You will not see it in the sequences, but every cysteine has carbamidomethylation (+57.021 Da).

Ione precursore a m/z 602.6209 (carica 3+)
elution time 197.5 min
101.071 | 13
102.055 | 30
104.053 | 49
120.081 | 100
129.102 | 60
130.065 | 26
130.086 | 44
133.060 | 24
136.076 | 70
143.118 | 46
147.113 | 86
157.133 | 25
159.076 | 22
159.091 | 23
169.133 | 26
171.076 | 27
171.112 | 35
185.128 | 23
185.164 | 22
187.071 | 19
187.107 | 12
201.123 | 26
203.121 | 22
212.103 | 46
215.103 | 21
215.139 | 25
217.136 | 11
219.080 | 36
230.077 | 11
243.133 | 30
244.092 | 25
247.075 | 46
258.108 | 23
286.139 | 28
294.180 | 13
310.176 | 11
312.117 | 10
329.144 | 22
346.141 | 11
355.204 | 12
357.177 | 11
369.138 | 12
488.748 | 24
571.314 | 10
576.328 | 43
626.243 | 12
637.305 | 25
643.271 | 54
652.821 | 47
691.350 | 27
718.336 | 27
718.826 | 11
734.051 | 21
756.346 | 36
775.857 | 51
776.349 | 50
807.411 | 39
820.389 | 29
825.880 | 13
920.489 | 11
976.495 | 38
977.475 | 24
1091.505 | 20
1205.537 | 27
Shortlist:
- (+43.01)-LVDMVNDGVEDLRCK: 99%
Calculated monoisotopic mass: 1804.8448 Da
Error: -2.2 ppm
Intensity explained: 35%
Backbone bonds with an ion: 10 of 14
Species: Homo sapiens
Measured neutral mass: 1804.841 Da
Matched peaks: 102.055 (immonium E), 104.053 (immonium M), 129.102 (a1), 130.086 (y1-NH3), 147.113 (y1), 286.139 (int GVE), 329.144 (int VND), 346.141 (int VDM), 488.748 (y8++), 576.328 (y4), 652.821 (y11++), 691.350 (y5), 718.336 (y12++), 775.857 (y13++), 820.389 (y6), 976.495 (y8), 1091.505 (y9), 1205.537 (y10)

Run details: The sample originates from Homo sapiens. The technique used to fragment the peptides was HCD.